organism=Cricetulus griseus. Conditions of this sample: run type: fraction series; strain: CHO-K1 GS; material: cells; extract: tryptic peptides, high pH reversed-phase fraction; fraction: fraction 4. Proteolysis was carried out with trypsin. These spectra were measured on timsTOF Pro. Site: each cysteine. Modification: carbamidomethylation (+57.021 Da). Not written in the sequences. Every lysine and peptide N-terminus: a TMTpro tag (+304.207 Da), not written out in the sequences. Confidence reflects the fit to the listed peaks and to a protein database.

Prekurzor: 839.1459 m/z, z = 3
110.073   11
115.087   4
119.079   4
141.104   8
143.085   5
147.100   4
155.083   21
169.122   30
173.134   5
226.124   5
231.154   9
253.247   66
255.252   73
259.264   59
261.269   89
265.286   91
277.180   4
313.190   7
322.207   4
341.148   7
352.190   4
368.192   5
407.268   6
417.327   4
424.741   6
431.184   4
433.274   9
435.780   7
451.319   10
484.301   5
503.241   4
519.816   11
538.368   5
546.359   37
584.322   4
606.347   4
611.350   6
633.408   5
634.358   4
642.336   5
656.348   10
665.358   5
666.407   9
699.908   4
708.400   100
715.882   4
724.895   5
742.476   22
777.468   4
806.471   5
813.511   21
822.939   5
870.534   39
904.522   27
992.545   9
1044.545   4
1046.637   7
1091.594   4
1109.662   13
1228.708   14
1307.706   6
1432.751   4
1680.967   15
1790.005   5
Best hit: QIPVAGPAAVTSQSPVPCK (99%)
Modifications: only the fixed ones
Chemical formula: C99[13C]14H189N25[15N]4O32S
Calculated monoisotopic mass: 2514.4125 Da
Mass error: +1.3 ppm
Explained intensity: 29%
Bond coverage: 10 of 18
From protein: Regulator of MON1-CCZ1 complex (Rmc1, A0A3L7I2J4)
Location: 316-334
Protein's organism: Cricetulus griseus
Observed mass: 2514.416 Da
Specificity: one end was not made by the enzyme
Order not fixed by the main ion series: P3-V4, P7-A9, V10-S14, P15-V16
Annotated peaks:
110.073   11 "?"
115.087   4 "?"
119.079   4 "?"
141.104   8 "?"
143.085   5 "?"
147.100   4 "?"
155.083   21 "?"
169.122   30 "?"
173.134   5 "?"
226.124   5 "?"
231.154   9 "?"
253.247   66 "?"
255.252   73 "?"
259.264   59 "?"
261.269   89 "?"
265.286   91 "?"
277.180   4 "?"
313.190   7 "?"
322.207   4 "?"
341.148   7 "?"
352.190   4 "?"
368.192   5 "?"
407.268   6 "?"
417.327   4 "?"
424.741   6 "?"
431.184   4 "?"
433.274   9 "b1"
435.780   7 "?"
451.319   10 "y1"
484.301   5 "?"
503.241   4 "?"
519.816   11 "?"
538.368   5 "?"
546.359   37 "b2"
584.322   4 "?"
606.347   4 "?"
611.350   6 "y2"
633.408   5 "?"
634.358   4 "?"
642.336   5 "?"
656.348   10 "?"
665.358   5 "?"
666.407   9 "?"
699.908   4 "?"
708.400   100 "y3"
715.882   4 "?"
724.895   5 "?"
742.476   22 "b4"
777.468   4 "?"
806.471   5 "?"
813.511   21 "b5"
822.939   5 "?"
870.534   39 "b6"
904.522   27 "y5"
992.545   9 "?"
1044.545   4 "?"
1046.637   7 "?"
1091.594   4 "?"
1109.662   13 "b9"
1228.708   14 "?"
1307.706   6 "?"
1432.751   4 "?"
1680.967   15 "?"
1790.005   5 "b16-H2O"